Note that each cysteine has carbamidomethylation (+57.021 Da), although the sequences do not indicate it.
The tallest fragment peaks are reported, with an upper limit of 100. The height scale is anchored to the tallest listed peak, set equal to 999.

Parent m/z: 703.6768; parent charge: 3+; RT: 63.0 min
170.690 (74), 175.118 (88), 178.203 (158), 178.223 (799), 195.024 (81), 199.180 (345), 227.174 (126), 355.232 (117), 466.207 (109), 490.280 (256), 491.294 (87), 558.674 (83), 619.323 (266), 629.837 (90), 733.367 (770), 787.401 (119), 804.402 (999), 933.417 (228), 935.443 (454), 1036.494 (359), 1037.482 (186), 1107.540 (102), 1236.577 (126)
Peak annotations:
ion	m/z
y1 +R	175.118
y4 +ALM	490.280
y5 +E	619.323
y6 +N	733.367
y7 +A	804.402
y8 +M	935.443
y9 +T	1036.494
y10 +A	1107.540
y11 +E	1236.577
b2 +LL	227.174
b3 +Q	355.232
y15-NH3++	933.417
a2	199.180
Putative IDs:
1. LLQM(ox)K(gg)EEATMANEALMR, probability 0.99
Formula: C86H149N25O30S3; Precursor error: +1.0 ppm; Share of listed intensity explained: 70%; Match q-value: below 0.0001; Neutral mass: 2108.009 Da; Residues whose order the peaks leave open: M4-E6, A14-M16

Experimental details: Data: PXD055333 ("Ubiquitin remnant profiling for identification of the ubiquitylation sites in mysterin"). Biological source: Homo sapiens. Protease: trypsin. Fragmentation by HCD; spectra measured on Orbitrap Fusion Lumos.